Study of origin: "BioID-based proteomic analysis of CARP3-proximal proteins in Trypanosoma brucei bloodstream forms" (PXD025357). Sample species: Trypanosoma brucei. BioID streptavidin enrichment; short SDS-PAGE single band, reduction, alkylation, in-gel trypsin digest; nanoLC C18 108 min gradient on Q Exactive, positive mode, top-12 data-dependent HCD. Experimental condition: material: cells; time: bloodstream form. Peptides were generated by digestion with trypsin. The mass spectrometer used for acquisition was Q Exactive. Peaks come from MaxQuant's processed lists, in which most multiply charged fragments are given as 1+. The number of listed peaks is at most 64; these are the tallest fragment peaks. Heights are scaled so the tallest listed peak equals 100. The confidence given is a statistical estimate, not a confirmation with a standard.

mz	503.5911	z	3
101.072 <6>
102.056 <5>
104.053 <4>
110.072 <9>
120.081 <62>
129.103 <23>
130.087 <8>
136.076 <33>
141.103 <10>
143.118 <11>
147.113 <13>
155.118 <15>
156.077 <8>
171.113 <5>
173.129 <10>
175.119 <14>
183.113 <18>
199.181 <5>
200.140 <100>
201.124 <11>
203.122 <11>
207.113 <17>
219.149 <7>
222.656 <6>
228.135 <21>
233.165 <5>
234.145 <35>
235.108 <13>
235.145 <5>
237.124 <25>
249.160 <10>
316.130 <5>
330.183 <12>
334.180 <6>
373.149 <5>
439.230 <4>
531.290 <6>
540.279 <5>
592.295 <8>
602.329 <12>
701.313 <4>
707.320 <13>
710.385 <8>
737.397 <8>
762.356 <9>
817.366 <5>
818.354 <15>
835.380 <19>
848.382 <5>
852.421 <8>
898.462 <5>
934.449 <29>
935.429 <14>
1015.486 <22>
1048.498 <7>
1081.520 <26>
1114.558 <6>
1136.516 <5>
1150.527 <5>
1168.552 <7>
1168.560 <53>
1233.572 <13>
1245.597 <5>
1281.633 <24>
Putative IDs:
- NIISFVQDKDDSK, probability 99%
Theoretical neutral mass: 1507.7518 Da
Matched intensity: 53%
Observed mass: 1507.751 Da
Order taken from the database: N1-I2, K9-D11
Annotated peaks:
101.072: Q immonium
120.081: F immonium
129.103: y1-H2O
130.087: y1-NH3
147.113: y1
173.129: int. IS-CO
183.113: int. IS-H2O
200.140: a2
201.124: int. IS
207.113: int. SF-CO
228.135: b2
234.145: y2
235.108: int. SF
592.295: y5
707.320: y6
817.366: y7-H2O
818.354: y7-NH3
835.380: y7
934.449: y8
1081.520: y9
1168.552: y10
1281.633: y11